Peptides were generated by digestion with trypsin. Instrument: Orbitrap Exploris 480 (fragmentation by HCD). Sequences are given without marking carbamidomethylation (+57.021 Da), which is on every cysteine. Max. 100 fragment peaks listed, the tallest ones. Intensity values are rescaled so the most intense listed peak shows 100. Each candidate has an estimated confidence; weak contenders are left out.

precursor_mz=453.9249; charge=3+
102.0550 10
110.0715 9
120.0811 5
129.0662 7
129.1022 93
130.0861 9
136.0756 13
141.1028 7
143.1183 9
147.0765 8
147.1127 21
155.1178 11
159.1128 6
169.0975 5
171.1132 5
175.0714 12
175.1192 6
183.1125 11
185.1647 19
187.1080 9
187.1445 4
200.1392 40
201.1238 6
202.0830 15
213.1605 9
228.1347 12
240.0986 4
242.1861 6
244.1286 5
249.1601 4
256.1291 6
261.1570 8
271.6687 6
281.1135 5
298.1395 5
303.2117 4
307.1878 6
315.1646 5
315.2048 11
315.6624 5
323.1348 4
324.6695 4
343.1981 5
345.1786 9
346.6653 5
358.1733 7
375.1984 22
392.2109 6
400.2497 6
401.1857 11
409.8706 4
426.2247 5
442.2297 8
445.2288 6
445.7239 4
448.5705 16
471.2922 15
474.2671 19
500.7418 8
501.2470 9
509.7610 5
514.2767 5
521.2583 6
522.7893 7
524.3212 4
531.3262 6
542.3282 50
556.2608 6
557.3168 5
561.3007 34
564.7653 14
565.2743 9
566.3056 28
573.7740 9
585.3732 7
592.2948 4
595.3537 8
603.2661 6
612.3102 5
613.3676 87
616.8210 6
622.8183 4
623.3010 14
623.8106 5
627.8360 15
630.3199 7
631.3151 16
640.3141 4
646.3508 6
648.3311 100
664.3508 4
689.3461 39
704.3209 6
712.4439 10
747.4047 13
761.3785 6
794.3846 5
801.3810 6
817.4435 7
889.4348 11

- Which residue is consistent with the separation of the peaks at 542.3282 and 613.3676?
  The interval measures 71.0394 and matches alanine (A), residue mass 71.0371.

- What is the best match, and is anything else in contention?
  KATVAAAVSSVNNK
Conf.: confident

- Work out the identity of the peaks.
  129.1022,y_1-H2O
130.0861,y_1-NH3
143.1183,internal VA-CO
147.0765,internal SS-CO
147.1127,y_1
159.1128,internal VS-CO
169.0975,internal VS-H2O
171.1132,internal VA
175.0714,internal SS
183.1125,b_2-NH3
187.1080,internal VS
200.1392,b_2
201.1238,internal TV
244.1286,y_2-NH3
261.1570,y_2
271.6687,b_6(2+)
307.1878,b_7(2+)
315.6624,y_6-H2O(2+)
324.6695,y_6(2+)
343.1981,internal ATVA
345.1786,internal AVSS
358.1733,y_3-NH3
375.1984,y_3
471.2922,b_5
474.2671,y_4
524.3212,b_6-H2O
542.3282,b_6
561.3007,y_5
585.3732,a_7
595.3537,b_7-H2O
613.3676,b_7
630.3199,y_6-H2O
648.3311,y_6
747.4047,y_7
Probable second peptide in the scan: NLSNLKPAEGSTK [z=3] - b_2 228.1347, b_3 315.1646, y_4 392.2109, y_5 521.2583, y_6 592.2948, y_7 689.3461, y_8 817.4435